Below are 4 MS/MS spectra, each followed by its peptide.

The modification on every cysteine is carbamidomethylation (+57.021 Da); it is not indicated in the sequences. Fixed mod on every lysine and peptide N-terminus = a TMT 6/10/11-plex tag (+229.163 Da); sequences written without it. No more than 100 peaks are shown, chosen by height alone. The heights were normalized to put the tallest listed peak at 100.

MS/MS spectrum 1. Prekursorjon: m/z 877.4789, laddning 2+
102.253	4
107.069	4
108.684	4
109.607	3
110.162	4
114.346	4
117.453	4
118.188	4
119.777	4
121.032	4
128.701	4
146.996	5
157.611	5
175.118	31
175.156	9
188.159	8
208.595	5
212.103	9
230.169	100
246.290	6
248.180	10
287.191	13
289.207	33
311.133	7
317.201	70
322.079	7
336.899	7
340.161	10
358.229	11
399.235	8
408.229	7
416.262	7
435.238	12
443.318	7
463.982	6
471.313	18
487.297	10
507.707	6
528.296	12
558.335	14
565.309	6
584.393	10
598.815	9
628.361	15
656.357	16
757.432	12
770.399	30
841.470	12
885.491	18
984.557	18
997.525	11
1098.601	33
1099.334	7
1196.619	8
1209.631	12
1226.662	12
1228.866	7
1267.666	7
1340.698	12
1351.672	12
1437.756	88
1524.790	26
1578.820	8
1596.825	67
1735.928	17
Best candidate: SPNQNVQQAAAGALR [99%]
Calculated monoisotopic mass: 1752.9434 Da
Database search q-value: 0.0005
Labelled peaks: y1+ = 175.118 | internal PN = 212.103 | intact tag = 230.169 | a1+ = 289.207 | b1+ = 317.201 | internal PNQ = 340.161 | y4-NH3+ = 399.235 | y4+ = 416.262 | y5+ = 487.297 | b3+ = 528.296 | y6+ = 558.335 | a4+ = 628.361 | b4+ = 656.357 | y8+ = 757.432 | b5+ = 770.399 | y9+ = 885.491 | y10+ = 984.557 | b7+ = 997.525 | y11+ = 1098.601 | b9+ = 1196.619 | y12-NH3+ = 1209.631 | y12+ = 1226.662 | b10+ = 1267.666 | y13+ = 1340.698 | y14+ = 1437.756

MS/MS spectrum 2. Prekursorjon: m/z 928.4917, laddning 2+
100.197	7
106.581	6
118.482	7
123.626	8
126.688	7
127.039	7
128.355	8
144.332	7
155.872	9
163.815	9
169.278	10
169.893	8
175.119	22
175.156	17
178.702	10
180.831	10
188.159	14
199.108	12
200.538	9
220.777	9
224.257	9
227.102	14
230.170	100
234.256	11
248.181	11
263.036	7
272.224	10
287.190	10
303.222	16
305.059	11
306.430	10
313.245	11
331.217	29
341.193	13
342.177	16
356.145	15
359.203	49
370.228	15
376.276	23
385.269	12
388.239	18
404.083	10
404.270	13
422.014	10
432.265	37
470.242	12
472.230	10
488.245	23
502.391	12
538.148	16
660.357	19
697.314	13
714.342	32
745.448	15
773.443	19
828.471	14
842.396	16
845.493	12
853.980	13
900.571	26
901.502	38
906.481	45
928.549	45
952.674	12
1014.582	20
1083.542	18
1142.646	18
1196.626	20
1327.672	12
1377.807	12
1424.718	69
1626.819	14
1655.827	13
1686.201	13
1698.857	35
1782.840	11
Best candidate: TTPMLQLQPEEPSR [99%]
Calculated monoisotopic mass: 1854.9712 Da
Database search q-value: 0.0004
Labelled peaks: y1+ = 175.119 | internal TP = 199.108 | internal PE = 227.102 | intact tag = 230.170 | a1+ = 303.222 | b1+ = 331.217 | y3-H2O+ = 341.193 | y3-NH3+ = 342.177 | internal PEE = 356.145 | y3+ = 359.203 | a2+ = 404.270 | b2+ = 432.265 | internal PMLQ = 470.242 | y4+ = 488.245 | b4+ = 660.357 | y6-NH3+ = 697.314 | y6+ = 714.342 | a5+ = 745.448 | b5+ = 773.443 | y7+ = 842.396 | b6+ = 901.502 | b7+ = 1014.582 | y9+ = 1083.542 | b8+ = 1142.646 | y10+ = 1196.626 | y11+ = 1327.672 | y12+ = 1424.718

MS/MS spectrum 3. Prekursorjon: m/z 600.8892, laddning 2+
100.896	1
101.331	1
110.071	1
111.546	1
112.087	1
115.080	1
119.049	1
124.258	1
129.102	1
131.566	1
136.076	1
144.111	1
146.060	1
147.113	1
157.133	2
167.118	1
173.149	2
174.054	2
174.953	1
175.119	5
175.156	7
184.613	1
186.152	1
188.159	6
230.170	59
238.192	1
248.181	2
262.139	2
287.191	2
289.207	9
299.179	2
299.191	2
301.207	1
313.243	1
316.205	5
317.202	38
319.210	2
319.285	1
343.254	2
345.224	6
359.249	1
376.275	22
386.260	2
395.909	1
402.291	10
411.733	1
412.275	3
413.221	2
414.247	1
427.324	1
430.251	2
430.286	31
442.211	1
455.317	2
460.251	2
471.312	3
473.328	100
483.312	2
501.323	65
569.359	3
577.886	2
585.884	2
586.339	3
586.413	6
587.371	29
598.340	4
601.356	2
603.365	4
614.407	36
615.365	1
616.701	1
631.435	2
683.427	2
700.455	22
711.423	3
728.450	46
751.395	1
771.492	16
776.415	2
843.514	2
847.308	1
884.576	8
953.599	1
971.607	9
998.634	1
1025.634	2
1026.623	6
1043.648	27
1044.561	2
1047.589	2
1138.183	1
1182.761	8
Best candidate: SLAINPK [99%]
Calculated monoisotopic mass: 1199.7644 Da
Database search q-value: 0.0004
Labelled peaks: intact tag = 230.170 | a1+ = 289.207 | b1+ = 317.202 | y1-NH3+ = 359.249 | y1+ = 376.275 | a2+ = 402.291 | b2-H2O+ = 412.275 | b2+ = 430.286 | y2-H2O+ = 455.317 | y2+ = 473.328 | b3-H2O+ = 483.312 | b3+ = 501.323 | y3-H2O+ = 569.359 | a4+ = 586.413 | y3+ = 587.371 | b4+ = 614.407 | y4-NH3+ = 683.427 | y4+ = 700.455 | b5-NH3+ = 711.423 | b5+ = 728.450 | y5+ = 771.492 | y6+ = 884.576

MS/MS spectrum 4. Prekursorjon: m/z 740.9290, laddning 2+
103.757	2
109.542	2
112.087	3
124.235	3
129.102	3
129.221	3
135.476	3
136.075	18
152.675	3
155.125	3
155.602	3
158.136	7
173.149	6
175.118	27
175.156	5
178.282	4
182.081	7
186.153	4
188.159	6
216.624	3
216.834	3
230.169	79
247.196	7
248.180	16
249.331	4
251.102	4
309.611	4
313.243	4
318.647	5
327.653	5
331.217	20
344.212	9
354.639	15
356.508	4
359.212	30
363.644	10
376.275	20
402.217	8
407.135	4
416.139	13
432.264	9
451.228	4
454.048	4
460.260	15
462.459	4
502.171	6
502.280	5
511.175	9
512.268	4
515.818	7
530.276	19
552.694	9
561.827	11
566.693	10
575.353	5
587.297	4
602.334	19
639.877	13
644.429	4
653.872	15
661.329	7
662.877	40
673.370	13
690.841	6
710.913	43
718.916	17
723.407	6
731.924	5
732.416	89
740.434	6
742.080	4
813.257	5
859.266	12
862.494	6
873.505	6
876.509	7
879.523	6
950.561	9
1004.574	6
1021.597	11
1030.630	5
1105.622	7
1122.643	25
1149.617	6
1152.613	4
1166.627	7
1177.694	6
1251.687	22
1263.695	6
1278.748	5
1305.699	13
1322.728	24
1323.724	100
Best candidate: ETAAAKFER [99%]
Calculated monoisotopic mass: 1479.8451 Da
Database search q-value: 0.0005
Labelled peaks: R-NH3 immonium = 112.087 | y1+ = 175.118 | intact tag = 230.169 | a1+ = 331.217 | b1+ = 359.212 | a2+ = 432.264 | y3+ = 451.228 | b2+ = 460.260 | b6++ = 515.818 | y8++ = 561.827 | b4+ = 602.334 | b8++ = 653.872 | b5+ = 673.370 | parent-H2O++ = 731.924 | parent-NH3++ = 732.416 | y5-NH3+ = 862.494 | y5+ = 879.523 | y6+ = 950.561 | y7-NH3+ = 1004.574 | y7+ = 1021.597 | b6+ = 1030.630 | y8-NH3+ = 1105.622 | y8+ = 1122.643 | b7+ = 1177.694

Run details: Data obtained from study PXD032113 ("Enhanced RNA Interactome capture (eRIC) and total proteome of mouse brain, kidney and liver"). Species: Mus musculus. Ex vivo enhanced RNA interactome capture (eRIC) was used to define the RNA-bound proteomes of mouse brain, kidney and liver, comparing UV-crosslinked organ cryosections with non-crosslinked controls and with the total proteome input. Peptides were generated by digestion with trypsin. These spectra were measured on Orbitrap Fusion Lumos.